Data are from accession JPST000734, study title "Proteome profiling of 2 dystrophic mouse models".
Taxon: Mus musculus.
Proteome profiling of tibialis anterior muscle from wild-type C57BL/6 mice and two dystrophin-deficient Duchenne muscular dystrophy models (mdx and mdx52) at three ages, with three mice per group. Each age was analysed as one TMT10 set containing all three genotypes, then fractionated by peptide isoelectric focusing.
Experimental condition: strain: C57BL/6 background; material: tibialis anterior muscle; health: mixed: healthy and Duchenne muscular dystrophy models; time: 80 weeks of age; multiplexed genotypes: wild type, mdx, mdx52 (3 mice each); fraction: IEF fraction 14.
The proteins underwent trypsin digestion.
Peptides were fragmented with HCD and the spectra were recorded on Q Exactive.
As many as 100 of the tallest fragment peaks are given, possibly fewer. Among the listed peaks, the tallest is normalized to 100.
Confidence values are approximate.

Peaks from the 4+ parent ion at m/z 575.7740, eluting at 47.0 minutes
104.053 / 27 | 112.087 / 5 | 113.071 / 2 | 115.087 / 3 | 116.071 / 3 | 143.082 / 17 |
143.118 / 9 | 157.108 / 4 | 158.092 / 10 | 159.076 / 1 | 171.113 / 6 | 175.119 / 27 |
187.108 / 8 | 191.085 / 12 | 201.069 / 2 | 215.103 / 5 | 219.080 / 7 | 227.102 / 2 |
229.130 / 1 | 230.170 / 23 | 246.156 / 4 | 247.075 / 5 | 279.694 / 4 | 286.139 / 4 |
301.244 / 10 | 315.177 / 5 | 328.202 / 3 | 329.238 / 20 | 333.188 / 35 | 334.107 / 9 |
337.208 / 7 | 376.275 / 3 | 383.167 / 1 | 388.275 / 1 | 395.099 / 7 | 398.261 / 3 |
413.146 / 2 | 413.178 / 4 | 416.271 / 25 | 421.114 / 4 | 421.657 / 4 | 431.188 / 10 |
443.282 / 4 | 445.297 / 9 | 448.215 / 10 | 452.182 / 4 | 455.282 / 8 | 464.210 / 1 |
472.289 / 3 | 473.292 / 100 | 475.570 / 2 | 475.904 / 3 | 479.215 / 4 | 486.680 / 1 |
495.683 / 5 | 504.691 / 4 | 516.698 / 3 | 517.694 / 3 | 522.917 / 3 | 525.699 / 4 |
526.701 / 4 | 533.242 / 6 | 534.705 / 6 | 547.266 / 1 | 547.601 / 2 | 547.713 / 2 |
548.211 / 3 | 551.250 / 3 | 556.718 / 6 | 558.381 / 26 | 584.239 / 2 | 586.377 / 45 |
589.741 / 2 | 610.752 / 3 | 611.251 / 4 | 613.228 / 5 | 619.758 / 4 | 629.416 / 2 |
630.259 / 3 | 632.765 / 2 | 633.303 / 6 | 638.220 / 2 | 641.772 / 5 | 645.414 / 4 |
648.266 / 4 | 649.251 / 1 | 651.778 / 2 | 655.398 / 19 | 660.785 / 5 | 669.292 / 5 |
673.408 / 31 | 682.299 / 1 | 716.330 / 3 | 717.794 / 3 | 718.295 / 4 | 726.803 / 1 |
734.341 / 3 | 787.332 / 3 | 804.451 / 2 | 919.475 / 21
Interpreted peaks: b3 at 473.292; b4 at 586.377; y3 at 333.188; b5 at 673.408; immonium M at 104.053; y1 at 175.119; a4 at 558.381; b2 at 416.271; cleaved tag at 230.170; b7 at 919.475; b1 at 329.238; b5-H2O at 655.398; internal SM-CO at 191.085; a1 at 301.244; y4-NH3 at 431.188; y1-NH3 at 158.092; y4 at 448.215; internal SMD at 334.107; a3 at 445.297; internal GI-CO at 143.118; internal DV-CO at 187.108; b3-H2O at 455.282; internal SM at 219.080; internal GI at 171.113; y10(2+) at 556.718; y3-H2O at 315.177; internal MD at 247.075; internal DV at 215.103; immonium R-NH3 at 112.087; y12(2+) at 641.772; y2 at 246.156; a5 at 645.414; y1-H2O at 157.108; internal DVA at 286.139; b2-H2O at 398.261; y7 at 734.341; y10-H2O(2+) iso1 at 548.211; y7-H2O at 716.330; y10-H2O(2+) at 547.713; internal SM-H2O at 201.069; b6 at 804.451; y12-H2O(2+) at 632.765; internal TG at 159.076; a2 at 388.275; y13-H2O(2+) at 682.299; y2-NH3 at 229.130
Assignment: [+229.1629]-VSGISMDVAVPENTGQDSAR with a calcium ion in place of two protons (+37.947 Da) (unlocalised) (confidence 0.90)
Source protein: Basement membrane-specific heparan sulfate proteoglycan core protein (Hspg2, E9PZ16)
Location: 1102-1121
Precursor neutral mass: 2299.067 Da